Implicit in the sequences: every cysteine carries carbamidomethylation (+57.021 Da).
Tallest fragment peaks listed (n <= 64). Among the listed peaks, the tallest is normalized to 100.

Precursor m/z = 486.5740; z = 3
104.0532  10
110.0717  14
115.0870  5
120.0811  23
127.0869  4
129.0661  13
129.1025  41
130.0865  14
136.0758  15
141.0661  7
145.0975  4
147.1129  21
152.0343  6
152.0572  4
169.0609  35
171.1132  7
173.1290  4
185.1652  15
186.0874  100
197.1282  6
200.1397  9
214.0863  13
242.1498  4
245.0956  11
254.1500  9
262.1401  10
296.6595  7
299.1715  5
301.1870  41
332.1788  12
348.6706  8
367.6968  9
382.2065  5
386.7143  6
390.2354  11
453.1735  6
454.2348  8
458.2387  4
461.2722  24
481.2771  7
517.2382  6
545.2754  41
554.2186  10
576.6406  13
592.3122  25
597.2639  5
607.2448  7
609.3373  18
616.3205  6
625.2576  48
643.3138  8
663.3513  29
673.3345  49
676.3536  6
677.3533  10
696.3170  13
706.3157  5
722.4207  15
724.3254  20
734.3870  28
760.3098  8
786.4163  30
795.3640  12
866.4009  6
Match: ATHEDAVAAMAKDK (confidence 99%)
Modifications: none | Elemental formula: C60H100N18O22S | Explained intensity: 40% | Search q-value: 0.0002 | Taxon: Homo sapiens | Peptide ends: one end was not made by the enzyme
Interpreted peaks: y_1 = 147.1129; y_2 = 262.1401; y_3 = 390.2354; y_4 = 461.2722; y_5 = 592.3122; y_5^2 = 296.6595; y_6 = 663.3513; y_6^2 = 332.1788; y_7 = 734.3870; y_7^2 = 367.6968; y_12^2 = 643.3138; b_5 = 554.2186; b_6 = 625.2576; b_7 = 724.3254; b_8 = 795.3640; b_9 = 866.4009; y_1-H2O = 129.1025; y_1-NH3 = 130.0865; b_6-H2O = 607.2448; b_7-H2O = 706.3157; a_2 = 145.0975; a_6 = 597.2639; int. AVA = 242.1498; int. HEDA = 453.1735; Imm-M = 104.0532; Imm-H = 110.0717

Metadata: The origin of the sample is Homo sapiens. Recorded for this sample: material: brain; extract: sarkosyl-insoluble fraction; method: label-free LC-MS/MS, Q Exactive Plus. Digested with trypsin. Ions fragmented via HCD.